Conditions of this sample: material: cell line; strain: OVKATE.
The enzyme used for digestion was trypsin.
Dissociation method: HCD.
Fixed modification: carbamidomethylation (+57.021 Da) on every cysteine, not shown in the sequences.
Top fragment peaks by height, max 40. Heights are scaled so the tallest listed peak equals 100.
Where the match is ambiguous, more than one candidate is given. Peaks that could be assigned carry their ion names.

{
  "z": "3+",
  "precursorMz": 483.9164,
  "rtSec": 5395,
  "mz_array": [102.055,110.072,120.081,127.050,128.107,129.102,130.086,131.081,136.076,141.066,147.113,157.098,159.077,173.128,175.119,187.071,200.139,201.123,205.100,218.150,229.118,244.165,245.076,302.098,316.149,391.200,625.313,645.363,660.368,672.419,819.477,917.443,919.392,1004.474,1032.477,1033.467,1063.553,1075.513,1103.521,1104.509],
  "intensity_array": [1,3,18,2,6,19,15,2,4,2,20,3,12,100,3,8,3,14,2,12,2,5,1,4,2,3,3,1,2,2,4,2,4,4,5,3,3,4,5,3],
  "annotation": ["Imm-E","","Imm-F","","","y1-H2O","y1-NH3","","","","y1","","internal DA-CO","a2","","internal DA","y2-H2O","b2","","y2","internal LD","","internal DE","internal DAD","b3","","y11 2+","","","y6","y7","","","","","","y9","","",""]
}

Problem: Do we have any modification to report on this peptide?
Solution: No, there is none to report.

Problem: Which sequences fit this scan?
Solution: SLDADEFRQGLAK 0.99